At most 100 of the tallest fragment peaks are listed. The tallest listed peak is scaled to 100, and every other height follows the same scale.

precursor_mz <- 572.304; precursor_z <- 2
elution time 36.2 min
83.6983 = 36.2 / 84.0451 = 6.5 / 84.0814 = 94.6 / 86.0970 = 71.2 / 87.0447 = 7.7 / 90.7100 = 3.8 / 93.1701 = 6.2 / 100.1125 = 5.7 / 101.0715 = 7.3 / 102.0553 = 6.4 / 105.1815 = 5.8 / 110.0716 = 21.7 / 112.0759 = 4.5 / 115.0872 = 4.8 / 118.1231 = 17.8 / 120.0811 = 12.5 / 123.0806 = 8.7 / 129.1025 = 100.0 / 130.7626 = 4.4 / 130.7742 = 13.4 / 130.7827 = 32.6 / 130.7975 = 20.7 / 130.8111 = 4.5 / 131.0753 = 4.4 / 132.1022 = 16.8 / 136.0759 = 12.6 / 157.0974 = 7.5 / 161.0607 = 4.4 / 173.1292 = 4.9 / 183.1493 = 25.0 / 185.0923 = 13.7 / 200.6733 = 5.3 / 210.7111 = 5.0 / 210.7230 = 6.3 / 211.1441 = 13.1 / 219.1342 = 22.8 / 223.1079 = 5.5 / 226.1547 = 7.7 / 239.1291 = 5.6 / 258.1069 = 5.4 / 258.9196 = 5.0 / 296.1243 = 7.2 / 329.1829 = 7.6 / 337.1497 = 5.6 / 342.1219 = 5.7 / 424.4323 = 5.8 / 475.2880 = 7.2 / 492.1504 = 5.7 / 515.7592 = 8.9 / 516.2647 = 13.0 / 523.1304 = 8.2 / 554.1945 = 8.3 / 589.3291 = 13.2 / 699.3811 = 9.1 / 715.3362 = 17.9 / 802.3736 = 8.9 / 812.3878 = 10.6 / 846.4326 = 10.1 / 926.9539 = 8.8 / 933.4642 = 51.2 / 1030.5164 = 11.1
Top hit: LPSEQNKGASL - 99%
Mods: none | Chemical formula: C48H82N14O18 | Theoretical neutral mass: 1142.5932 Da | Protein: Hematopoietically-expressed homeobox protein HHEX (HHEX, Q03014) | Residues: 221-231 | Organism: Homo sapiens
Ions assigned: 84.0451 imm. E-H2O | 84.0814 imm. K-NH3 | 86.0970 imm. L/I | 101.0715 imm. Q | 102.0553 imm. E | 132.1022 y1 | 183.1493 a2 | 211.1441 b2 | 219.1342 y2 | 329.1829 y4-H2O | 475.2880 y5 | 515.7592 y10^2+ | 589.3291 y6 | 699.3811 y7-H2O | 846.4326 y8 | 933.4642 y9 | 1030.5164 y10

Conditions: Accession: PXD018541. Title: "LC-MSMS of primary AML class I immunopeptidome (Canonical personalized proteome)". The sample under study is from Homo sapiens. There was no protease digestion in this experiment. Analysis was carried out on Q Exactive HF.